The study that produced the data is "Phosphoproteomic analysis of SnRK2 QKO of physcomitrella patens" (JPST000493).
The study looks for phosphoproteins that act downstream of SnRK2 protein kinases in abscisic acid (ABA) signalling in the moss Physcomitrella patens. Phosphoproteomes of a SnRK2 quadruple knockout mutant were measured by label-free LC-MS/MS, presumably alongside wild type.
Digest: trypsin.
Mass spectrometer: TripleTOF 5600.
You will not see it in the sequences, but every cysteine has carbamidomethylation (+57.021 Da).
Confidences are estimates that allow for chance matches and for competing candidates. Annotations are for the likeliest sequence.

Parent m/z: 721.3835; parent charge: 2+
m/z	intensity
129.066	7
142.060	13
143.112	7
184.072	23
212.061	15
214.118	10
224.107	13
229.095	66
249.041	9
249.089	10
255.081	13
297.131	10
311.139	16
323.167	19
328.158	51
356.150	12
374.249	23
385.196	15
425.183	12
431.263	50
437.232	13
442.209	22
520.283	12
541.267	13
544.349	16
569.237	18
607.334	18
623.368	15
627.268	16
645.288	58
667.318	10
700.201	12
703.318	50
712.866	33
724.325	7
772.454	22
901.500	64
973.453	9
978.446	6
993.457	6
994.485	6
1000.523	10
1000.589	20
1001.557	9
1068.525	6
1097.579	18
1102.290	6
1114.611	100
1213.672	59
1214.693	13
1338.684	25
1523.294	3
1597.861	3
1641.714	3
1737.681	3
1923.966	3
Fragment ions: y4 = 431.263; y5 +L = 544.349; y7 +DL = 772.454; y8 +E = 901.500; y10 +NV = 1114.611; y11 +V = 1213.672; y11++ = 607.334; b2 +NN = 229.095; b3 +V = 328.158; b4 +N = 442.209; b5 +V = 541.267; b10 = 1068.525; y10-NH3 = 1097.579; b3-NH3 = 311.139; b4-NH3 = 425.183; b9-NH3 = 994.485; precursor-NH3++ = 712.866; int NV = 214.118
Candidates:
1. NNVNVEDLLGLNK: 99%
PTMs: none | Elemental formula: C61H104N18O22 | Matched intensity: 53% | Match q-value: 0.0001 | Stretches of unproven order: D7-L8, L11-K13